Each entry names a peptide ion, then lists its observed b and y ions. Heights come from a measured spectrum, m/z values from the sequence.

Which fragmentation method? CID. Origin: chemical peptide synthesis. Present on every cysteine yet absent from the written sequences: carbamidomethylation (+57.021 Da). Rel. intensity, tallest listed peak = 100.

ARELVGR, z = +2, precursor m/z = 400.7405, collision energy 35
175.119 48 y1
222.650 1 y4 2+
228.146 19 b2
232.140 29 y2
285.174 3 b5 2+
287.171 7 y5 2+
313.685 4 b6 2+
331.209 32 y3
357.188 36 b3
365.222 24 y6 2+
444.293 64 y4
470.272 22 b4
569.341 66 b5
573.336 100 y5
626.362 50 b6

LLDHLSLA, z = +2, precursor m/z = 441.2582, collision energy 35
203.139 13 y2
227.175 10 b2
290.171 3 y3
296.676 1 b5 2+
328.174 1 y6 2+
340.192 5 b6 2+
342.202 1 b3
384.716 1 y7 2+
396.734 100 b7 2+
403.255 2 y4
479.261 4 b4
592.345 6 b5
655.341 33 y6
679.377 42 b6
768.425 5 y7
792.461 47 b7

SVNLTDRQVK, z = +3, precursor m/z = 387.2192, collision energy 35
187.108 9 b2
374.240 1 y3
430.253 4 y7 2+
457.738 1 b8 2+
487.275 100 y8 2+
536.809 2 y9 2+

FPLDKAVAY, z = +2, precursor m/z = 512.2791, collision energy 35
182.081 20 y1
245.128 12 b2
253.118 17 y2
358.213 4 b3
386.224 2 b7 2+
390.219 4 y7 2+
421.742 15 b8 2+
438.745 100 y8 2+
473.239 3 b4
551.319 3 y5
601.334 3 b5
666.346 13 y6
672.372 4 b6
771.440 29 b7
779.430 39 y7
842.477 33 b8
876.483 8 y8